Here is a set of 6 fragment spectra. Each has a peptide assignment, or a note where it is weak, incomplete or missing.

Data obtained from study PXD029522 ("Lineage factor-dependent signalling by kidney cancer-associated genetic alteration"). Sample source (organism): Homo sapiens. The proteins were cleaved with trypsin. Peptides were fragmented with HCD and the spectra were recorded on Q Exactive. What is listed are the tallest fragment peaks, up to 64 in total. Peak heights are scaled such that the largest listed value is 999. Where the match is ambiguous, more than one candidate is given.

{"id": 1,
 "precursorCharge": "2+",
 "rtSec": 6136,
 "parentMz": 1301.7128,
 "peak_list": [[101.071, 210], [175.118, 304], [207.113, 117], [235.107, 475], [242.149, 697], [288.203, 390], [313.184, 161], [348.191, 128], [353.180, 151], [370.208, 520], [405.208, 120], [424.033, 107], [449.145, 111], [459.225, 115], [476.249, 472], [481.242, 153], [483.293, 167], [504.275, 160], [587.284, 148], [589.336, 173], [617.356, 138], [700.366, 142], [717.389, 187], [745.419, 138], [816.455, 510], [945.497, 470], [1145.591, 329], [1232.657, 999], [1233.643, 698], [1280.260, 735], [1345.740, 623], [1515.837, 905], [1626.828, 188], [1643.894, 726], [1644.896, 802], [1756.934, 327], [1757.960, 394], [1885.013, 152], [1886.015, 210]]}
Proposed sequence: YALQLQQIQ(deam)GLISSIEAQLSELR
Assignment confidence: 0.70
Alternatives: YALQLQQIQGLISSIEAQLSELR via the M+1 peak (0.20)
The extra dalton could be deamidation or an isotope peak.
Protein: Keratin, type I cytoskeletal 13 (KRT13, P13646)
Fragment ions (first sequence): 175.12 = y1; 288.20 = y2; 504.28 = y4; 617.36 = y5; 745.42 = y6; 816.46 = y7; 945.50 = y8; 1232.66 = y11; 1345.74 = y12; 1515.84 = y14; 1757.96 = y16; 1886.02 = y17; 235.11 = b2; 348.19 = b3; 476.25 = b4; 589.34 = b5; 717.39 = b6; 459.23 = b4-17; 700.37 = b6-17; 207.11 = a2; 242.15 = int LQ; 313.18 = int ALQ; 370.21 = int QLQ; 483.29 = int LQLQ; 101.07 = imm Q

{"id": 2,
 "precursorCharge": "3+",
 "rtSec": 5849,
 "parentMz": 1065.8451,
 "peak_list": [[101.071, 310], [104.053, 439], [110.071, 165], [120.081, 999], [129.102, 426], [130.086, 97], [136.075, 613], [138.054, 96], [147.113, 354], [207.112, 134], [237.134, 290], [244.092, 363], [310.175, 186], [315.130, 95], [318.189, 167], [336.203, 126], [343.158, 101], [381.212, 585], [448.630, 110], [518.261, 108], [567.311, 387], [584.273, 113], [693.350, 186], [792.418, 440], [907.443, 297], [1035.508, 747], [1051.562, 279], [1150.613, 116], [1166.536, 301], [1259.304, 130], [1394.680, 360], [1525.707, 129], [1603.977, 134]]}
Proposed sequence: HVVLDEVDQMLDMGFADQ(deam)VEEILSVAYK via the M+1 peak
Assignment confidence: 0.85
Alternatives: n/a
Elemental formula: C141H220N32O48S2 | Share of listed intensity explained: 91% | Protein: Nucleolar RNA helicase 2 (DDX21, Q9NR30)
Fragment ions: 147.11 = y1; 310.18 = y2; 381.21 = y3; 567.31 = y5; 1051.56 = y9; 1150.61 = y10; 237.13 = b2; 336.20 = b3; 693.35 = b6; 792.42 = b7; 907.44 = b8; 1035.51 = b9; 518.26 = b9(2+); 1166.54 = b10; 1394.68 = b12; 1525.71 = b13; 129.10 = y1-18; 130.09 = y1-17; 318.19 = b3-18; 244.09 = int DQ; 343.16 = int VDQ; 101.07 = imm Q; 104.05 = imm M; 110.07 = imm H; 120.08 = imm F; 136.08 = imm Y

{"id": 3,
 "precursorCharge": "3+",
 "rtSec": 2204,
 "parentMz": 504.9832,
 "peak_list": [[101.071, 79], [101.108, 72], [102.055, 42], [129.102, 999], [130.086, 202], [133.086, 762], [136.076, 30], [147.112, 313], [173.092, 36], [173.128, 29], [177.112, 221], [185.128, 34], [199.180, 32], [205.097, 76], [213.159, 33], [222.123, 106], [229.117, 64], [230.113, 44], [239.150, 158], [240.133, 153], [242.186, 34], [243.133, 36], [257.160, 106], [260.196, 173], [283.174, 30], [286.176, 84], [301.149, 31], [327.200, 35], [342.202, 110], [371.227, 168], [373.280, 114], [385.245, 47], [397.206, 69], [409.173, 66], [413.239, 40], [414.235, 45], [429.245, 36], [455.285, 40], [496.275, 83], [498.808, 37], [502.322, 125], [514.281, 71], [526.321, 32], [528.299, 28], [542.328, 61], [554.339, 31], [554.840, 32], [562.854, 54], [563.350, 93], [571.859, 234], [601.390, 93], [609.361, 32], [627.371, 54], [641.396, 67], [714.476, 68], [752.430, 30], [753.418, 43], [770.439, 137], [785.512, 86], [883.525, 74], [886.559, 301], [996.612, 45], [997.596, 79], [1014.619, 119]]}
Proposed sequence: Q(deam)IKKQTALVELLK
Assignment confidence: 0.98
Alternatives: n/a
Elemental formula: C69H125N17O20 | Share of listed intensity explained: 62% | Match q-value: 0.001 | Protein: Albumin (ALB, P02769)
Fragment ions: 147.11 = y1; 260.20 = y2; 373.28 = y3; 502.32 = y4; 601.39 = y5; 714.48 = y6; 785.51 = y7; 886.56 = y8; 1014.62 = y9; 571.86 = y10(2+); 243.13 = b2; 371.23 = b3; 129.10 = y1-18; 130.09 = y1-17; 242.19 = y2-18; 996.61 = y9-18; 997.60 = y9-17; 498.81 = y9-18(2+); 562.85 = y10-18(2+); 563.35 = y10-17(2+); 177.11 = b3-18(2+); 102.06 = a1; 286.18 = int TAL; 301.15 = int QTA; 342.20 = int LVE; 385.25 = int TALV; 413.24 = int ALVE; 414.24 = int QTAL; 429.25 = int KQTA; 455.29 = int LVEL; 101.07 = imm Q; 101.11 = imm K

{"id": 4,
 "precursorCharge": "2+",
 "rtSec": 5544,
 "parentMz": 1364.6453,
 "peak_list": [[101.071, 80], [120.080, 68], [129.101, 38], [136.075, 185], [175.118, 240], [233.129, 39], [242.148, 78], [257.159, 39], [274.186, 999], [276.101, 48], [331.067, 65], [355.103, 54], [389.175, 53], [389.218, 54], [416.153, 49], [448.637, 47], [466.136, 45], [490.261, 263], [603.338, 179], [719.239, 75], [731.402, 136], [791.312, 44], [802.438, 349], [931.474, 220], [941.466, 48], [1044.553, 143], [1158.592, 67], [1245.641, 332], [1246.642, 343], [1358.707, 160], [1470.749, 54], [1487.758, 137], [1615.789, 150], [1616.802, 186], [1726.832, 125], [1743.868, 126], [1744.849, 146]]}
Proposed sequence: YC[+45.9877]GQLQMIQEQ[+0.9840]ISNLEAQITDVR via the M+1 peak
Assignment confidence: 0.85
Alternatives: n/a
Protein: Keratin, type I cytoskeletal 9 (KRT9, P35527)
Fragment ions: 175.12 = y1; 274.19 = y2; 389.22 = y3; 490.26 = y4; 603.34 = y5; 731.40 = y6; 802.44 = y7; 931.47 = y8; 1044.55 = y9; 1158.59 = y10; 1245.64 = y11; 1358.71 = y12; 1487.76 = y13; 1616.80 = y14; 1744.85 = y15; 257.16 = y2-17; 1470.75 = y13-17; 1726.83 = y15-18; 242.15 = int QL; 101.07 = imm Q; 136.08 = imm Y; 1246.64 = y11 13C

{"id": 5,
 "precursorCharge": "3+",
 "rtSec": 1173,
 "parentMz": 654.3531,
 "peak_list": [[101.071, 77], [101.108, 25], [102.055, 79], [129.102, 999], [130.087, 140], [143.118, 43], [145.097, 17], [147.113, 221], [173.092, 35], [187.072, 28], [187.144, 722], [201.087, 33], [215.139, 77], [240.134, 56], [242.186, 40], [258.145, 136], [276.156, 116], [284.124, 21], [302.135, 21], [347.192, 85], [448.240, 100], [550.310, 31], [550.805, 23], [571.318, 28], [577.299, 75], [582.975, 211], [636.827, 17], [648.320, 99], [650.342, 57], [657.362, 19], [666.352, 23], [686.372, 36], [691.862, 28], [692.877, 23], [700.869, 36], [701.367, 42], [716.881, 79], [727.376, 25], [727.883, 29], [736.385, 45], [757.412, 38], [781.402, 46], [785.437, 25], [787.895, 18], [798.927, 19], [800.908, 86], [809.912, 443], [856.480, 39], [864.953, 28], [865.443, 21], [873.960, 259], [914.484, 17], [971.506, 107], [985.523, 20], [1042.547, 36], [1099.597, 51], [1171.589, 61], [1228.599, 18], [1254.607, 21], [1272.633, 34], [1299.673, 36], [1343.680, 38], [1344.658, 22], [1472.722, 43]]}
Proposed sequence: no peptide assigned

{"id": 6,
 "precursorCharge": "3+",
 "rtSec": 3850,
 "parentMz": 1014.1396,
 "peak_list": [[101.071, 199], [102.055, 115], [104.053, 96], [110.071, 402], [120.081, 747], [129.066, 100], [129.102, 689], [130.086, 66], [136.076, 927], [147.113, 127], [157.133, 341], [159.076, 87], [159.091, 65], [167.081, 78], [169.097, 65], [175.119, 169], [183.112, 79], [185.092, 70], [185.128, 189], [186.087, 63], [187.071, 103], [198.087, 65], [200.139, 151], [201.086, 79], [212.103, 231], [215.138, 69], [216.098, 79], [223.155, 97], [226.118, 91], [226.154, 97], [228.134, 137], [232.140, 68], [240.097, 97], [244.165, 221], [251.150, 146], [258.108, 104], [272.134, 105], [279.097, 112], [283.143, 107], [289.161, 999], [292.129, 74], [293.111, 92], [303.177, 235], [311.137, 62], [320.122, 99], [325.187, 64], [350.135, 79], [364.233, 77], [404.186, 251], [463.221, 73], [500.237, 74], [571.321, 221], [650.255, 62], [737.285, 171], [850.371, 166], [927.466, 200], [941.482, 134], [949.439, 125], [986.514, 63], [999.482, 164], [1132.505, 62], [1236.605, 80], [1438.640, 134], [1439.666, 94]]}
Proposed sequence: ALYDAELSQMQTHISDTSVVLSMDN(deam)NR via the M+1 peak
Assignment confidence: 0.90
Alternatives: n/a
Elemental formula: C126H203N35O48S2 | Share of listed intensity explained: 51%
Fragment ions: 175.12 = y1; 289.16 = y2; 404.19 = y3; 650.26 = y5; 737.29 = y6; 850.37 = y7; 949.44 = y8; 1438.64 = y13; 1132.51 = y20(2+); 185.13 = b2; 463.22 = b4; 272.13 = y2-17; 157.13 = a2; 159.08 = int DA-28; 187.07 = int DA; 198.09 = int SQ-18; 201.09 = int AE; 216.10 = int SQ; 223.16 = int HI-28; 251.15 = int HI; 279.10 = int YD; 350.14 = int YDA; 101.07 = imm Q; 102.06 = imm E; 104.05 = imm M; 110.07 = imm H; 136.08 = imm Y